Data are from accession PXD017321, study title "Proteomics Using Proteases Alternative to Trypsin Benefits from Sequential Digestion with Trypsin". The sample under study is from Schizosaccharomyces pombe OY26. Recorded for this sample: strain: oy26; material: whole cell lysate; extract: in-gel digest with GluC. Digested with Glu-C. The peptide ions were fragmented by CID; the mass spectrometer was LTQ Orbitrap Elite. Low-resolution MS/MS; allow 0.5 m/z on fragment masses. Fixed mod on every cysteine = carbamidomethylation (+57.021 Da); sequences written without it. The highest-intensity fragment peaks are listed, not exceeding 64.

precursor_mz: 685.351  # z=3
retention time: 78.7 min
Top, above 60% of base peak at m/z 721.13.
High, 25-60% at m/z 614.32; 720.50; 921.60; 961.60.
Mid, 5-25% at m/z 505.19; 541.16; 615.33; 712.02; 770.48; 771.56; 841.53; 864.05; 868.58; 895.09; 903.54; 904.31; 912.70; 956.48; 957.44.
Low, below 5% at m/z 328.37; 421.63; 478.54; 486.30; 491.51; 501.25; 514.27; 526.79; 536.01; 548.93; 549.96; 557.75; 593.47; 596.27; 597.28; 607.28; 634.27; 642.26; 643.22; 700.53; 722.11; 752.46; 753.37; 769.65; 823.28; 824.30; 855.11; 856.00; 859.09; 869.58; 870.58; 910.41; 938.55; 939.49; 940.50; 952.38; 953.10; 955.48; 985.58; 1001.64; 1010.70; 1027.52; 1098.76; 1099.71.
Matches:
1. LVDWGKAVASAN(deam)ARPPTADN: 95%
Calculated mass: 2053.0229 Da; Matched intensity: 68%; Bonds covered: 10 of 19; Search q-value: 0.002; Protein match: Probable pyruvate decarboxylase Pdc101 (pdc101, Q92345); Order not shown by the fragments: L1-V2, W4-V8, S10-A11, N12-R14, P16-T17
Annotation: b3 = 328.37; y11^2+ = 557.75; y12^2+ = 593.47; y6-H2O = 596.27; y6 = 614.32; y6 isotope = 615.33; b14-H2O^2+ = 712.02; b14^2+ = 721.13; b15^2+ = 769.65; y7 or b7 = 770.48; y17^2+ = 864.05; b17^2+ = 868.58; b18^2+ = 904.31; y18-H2O^2+ or a9 = 912.70; y18^2+ = 921.60; y9-H2O = 938.55; b9 = 940.50; y9 = 956.48; y9 isotope = 957.44; b19^2+ = 961.60; b11 = 1098.76; b11 isotope = 1099.71